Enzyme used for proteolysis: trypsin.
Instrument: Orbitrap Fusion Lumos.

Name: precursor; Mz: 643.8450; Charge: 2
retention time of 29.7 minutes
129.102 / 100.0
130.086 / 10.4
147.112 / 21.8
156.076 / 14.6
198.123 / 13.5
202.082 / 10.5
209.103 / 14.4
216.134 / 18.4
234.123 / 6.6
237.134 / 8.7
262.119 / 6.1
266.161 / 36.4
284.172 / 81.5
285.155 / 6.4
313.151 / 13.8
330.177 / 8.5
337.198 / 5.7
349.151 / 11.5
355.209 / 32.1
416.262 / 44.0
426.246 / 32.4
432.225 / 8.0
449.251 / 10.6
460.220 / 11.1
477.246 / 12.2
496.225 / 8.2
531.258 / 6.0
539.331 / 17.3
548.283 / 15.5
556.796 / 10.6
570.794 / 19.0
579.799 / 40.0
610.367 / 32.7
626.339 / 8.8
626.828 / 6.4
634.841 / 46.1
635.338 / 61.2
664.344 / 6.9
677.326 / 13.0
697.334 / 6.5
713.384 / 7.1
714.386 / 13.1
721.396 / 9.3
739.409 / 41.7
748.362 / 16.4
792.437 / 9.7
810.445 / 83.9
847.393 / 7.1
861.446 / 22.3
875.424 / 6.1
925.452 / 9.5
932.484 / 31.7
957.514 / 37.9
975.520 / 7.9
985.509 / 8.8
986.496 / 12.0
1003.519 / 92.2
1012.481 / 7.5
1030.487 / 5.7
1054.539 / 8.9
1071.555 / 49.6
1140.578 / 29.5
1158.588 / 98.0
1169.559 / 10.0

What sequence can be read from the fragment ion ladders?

The neutral mass is 1285.675 Da for the 2+ precursor at m/z 643.8450.

Here is the y series, read from the C-terminus and starting from water plus a proton (19.018):
y1 147.112: +128.094 = K
y2 284.172: +137.060 = H
y3 355.209: +71.037 = A
y4 426.246: +71.037 = A
y5 539.331: +113.085 = L/I
y6 610.367: +71.036 = A
y7 739.409: +129.042 = E
y8 810.445: +71.036 = A
y9 957.514: +147.069 = F
y10 1071.555: +114.041 = N
y11 1158.588: +87.033 = S
From the final y ion to the full peptide (MH+): 128.09 = K

Reading the b ions from the N-terminus, with a proton (1.007) as the start:
b2 216.134: +215.127 = a gap that may be K + S (this step gives no order)
b3 330.177: +114.043 = N
b4 477.246: +147.069 = F
b5 548.283: +71.037 = A
b6 677.326: +129.043 = E
b7 748.362: +71.036 = A
b8 861.446: +113.084 = L/I
b9 932.484: +71.038 = A
b10 1003.519: +71.035 = A
b11 1140.578: +137.059 = H
Gap between the last b ion and the whole peptide (MH+, less water): 128.09 = K

With a calculated mass of 1285.678 Da, KSNFAEALAAHK is the matched peptide. Telling L from I takes more than these masses.

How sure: very high, 99%
Fragment assignments:
129.10  y1-H2O
130.09  y1-NH3
147.11  y1
198.12  b2-H2O
202.08  int. SN
209.10  int. AH
216.13  b2
234.12  int. NF-CO
262.12  int. NF
266.16  y2-H2O
284.17  y2
313.15  b3-NH3
330.18  b3
337.20  y3-H2O
349.15  int. SNF
355.21  y3
426.25  y4
449.25  a4
460.22  b4-NH3
477.25  b4
531.26  b5-NH3
539.33  y5
548.28  b5
570.79  b11^2
579.80  y11^2
610.37  y6
634.84  precursor-H2O^2
635.34  precursor-NH3^2
677.33  b6
721.40  y7-H2O
739.41  y7
748.36  b7
792.44  y8-H2O
810.45  y8
861.45  b8
932.48  b9
957.51  y9
975.52  a10
985.51  b10-H2O
986.50  b10-NH3
1003.52  b10
1054.54  y10-NH3
1071.56  y10
1140.58  b11
1158.59  y11